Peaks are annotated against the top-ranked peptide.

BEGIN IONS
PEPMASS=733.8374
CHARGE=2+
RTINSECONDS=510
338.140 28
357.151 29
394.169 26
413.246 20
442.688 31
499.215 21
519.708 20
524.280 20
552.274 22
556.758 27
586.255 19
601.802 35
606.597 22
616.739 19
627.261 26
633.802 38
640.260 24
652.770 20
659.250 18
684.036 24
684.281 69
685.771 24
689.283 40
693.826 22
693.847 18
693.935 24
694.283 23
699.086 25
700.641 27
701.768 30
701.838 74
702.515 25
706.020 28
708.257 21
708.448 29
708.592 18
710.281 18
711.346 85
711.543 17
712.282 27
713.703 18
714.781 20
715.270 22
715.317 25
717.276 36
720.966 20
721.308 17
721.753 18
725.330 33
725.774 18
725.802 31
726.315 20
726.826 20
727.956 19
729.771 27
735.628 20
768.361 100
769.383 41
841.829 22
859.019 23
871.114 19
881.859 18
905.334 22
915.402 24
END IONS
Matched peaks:
  338.140 b3
  524.280 a5
  552.274 b5
  556.758 y11-NH3++
  601.802 y12-CH4SO++
  633.802 y12++
  701.838 precursor-CH4SO++
  711.346 y7
  725.330 precursor-NH3++
  768.361 y8
  915.402 y9
Top hit: AEHTLM(ox)GPGGSTHR
Reliability: 90%
Not ruled out: n/a
Elemental formula: C59H95N21O21S
Theoretical neutral mass: 1465.6732 Da
Cleavages seen: 5 of 13
Protein's organism: Rattus norvegicus
Measured neutral mass: 1465.660 Da
Order taken from the database: A1-E2, T4-L5, P8-R14

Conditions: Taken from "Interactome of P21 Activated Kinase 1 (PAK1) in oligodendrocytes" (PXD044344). Material from Rattus norvegicus was analysed. Recorded for this sample: material: primary oligodendrocyte culture cells; treatment: anti-PAK1 immunoprecipitation; time: 4 days in vitro; extract: PAK1 immunoprecipitate, in-gel trypsin digest. Digested with trypsin. Measured on timsTOF Pro.